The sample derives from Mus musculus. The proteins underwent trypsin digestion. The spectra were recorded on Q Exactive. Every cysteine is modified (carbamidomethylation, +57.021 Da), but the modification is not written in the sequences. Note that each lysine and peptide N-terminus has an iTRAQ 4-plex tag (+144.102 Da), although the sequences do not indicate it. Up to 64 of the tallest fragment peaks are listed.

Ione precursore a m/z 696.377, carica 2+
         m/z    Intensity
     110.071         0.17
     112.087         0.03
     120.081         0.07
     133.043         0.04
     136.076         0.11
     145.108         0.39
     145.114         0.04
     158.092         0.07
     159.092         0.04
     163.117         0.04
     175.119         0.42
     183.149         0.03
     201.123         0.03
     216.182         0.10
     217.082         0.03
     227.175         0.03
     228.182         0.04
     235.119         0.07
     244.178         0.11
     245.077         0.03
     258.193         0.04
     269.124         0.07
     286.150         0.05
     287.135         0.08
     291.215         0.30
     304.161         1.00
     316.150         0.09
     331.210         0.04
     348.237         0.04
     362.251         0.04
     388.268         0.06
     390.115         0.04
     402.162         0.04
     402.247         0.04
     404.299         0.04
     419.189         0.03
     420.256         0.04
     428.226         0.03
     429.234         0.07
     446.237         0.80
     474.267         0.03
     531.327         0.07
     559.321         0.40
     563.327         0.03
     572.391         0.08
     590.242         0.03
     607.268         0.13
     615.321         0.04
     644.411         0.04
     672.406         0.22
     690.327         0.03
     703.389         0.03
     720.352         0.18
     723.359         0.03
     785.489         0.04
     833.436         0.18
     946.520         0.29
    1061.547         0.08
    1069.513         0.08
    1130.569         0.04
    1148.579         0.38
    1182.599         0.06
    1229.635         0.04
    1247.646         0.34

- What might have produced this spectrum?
  VSDLLLSTDER
Assignment confidence: confident

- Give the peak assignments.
  imm. R-NH3 = 112.09 | cleaved tag = 145.11 | y1-NH3 = 158.09 | y1 = 175.12 | int. LS = 201.12 | a1 = 216.18 | int. TD = 217.08 | int. LL = 227.18 | b1 = 244.18 | int. DE = 245.08 | y2-H2O = 286.15 | y2-NH3 = 287.14 | y2 = 304.16 | int. SDL = 316.15 | b2 = 331.21 | y3-NH3 = 402.16 | y3 = 419.19 | b3-H2O = 428.23 | int. SDLL = 429.23 | b3 = 446.24 | a4 = 531.33 | b4 = 559.32 | y5-NH3 = 590.24 | y5 = 607.27 | a5 = 644.41 | b5 = 672.41 | y6 = 720.35 | b6 = 785.49 | y7 = 833.44 | y8 = 946.52 | y9 = 1061.55 | y10-H2O = 1130.57 | y10 = 1148.58